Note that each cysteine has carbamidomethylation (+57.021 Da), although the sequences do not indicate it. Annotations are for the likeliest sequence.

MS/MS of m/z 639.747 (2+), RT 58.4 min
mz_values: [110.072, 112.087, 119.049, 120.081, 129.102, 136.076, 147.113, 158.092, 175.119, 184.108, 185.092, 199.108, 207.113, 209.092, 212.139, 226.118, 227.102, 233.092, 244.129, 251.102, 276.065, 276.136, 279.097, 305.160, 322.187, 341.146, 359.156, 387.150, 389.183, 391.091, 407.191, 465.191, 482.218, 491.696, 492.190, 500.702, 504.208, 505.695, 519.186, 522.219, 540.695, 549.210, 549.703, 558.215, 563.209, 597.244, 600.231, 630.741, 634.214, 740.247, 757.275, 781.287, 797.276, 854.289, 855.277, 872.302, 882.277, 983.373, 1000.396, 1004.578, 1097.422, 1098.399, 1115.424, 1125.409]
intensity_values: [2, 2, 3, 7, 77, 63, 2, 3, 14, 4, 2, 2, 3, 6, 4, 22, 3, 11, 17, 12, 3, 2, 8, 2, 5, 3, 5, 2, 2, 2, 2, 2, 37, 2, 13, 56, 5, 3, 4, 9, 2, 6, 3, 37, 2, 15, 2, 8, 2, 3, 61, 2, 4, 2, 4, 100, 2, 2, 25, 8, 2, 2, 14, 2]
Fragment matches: 175.119 y1 +R, 322.187 y2 +F, 482.218 y3 +C, 597.244 y4 +D, 757.275 y5 +C, 872.302 y6 +D, 1000.396 y7 +K, 500.702 y7++, 1115.424 y8 +D, 558.215 y8++, 279.097 b2 +YD, 407.191 b3 +K, 522.219 b4 +D, 797.276 b6 +CD, 158.092 y1-NH3, 305.160 y2-NH3, 465.191 y3-NH3, 740.247 y5-NH3, 854.289 y6-H2O, 855.277 y6-NH3, 983.373 y7-NH3, 491.696 y7-H2O++, 492.190 y7-NH3++, 1097.422 y8-H2O, 1098.399 y8-NH3, 549.210 y8-H2O++, 549.703 y8-NH3++, 389.183 b3-H2O, 504.208 b4-H2O, 251.102 a2, 630.741 p-H2O++, 244.129 int DK, 276.065 int DC, 359.156 int DKD, 391.091 int DCD, 519.186 int DKDC, 112.087 imm. R-NH3, 120.081 imm. F, 136.076 imm. Y
Peptide: YDKDCDCFR, probability 99%
Calculated mass: 1277.4805 Da; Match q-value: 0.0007; Protein's organism: Mus musculus; Observed mass: 1277.479 Da; Cleavage: one end was not made by the enzyme

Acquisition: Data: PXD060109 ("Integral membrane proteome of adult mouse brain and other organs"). In terms of species, the sample is from Mus musculus. Conditions of this sample: genotype: wild type; material: kidney; extract: integral membrane fraction (carbonate-extracted); time: adult. The sample was digested using trypsin.